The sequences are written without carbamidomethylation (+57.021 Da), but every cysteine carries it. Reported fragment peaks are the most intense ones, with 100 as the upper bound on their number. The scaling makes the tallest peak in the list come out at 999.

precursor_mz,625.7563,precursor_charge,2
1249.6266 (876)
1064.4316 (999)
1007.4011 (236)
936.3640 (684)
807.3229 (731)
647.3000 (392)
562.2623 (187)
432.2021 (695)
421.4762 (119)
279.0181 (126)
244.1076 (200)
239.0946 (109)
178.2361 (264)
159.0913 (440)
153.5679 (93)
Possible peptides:
1. WGAECSQPCR, high
Mods: only the fixed ones | Formula: C50H75N17O17S2 | Mass error: +1.0 ppm | Share of listed intensity explained: 65% | Bonds covered: 5 of 9 | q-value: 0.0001 | Protein's organism: Trichoplusia ni
Fragment assignments:
| m/z | ion |
|---|---|
| 1064.4316 | y9 |
| 807.3229 | y6 |
| 432.2021 | y3 |
| 936.3640 | y7 |
| 159.0913 | immonium W |
| 1007.4011 | y8 |
| 244.1076 | b2 |

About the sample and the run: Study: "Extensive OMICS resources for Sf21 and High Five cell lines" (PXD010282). The study covers Spodoptera frugiperda and Trichoplusia ni. Recorded for this sample: strain: High Five; material: cells; extract: tryptic peptides, high pH reversed-phase prefractionated; method: MaxQuant Andromeda peak list, HCD FTMS. Proteolysis: trypsin. Fragment peaks have been charge-reduced to 1+ wherever their charge could be determined.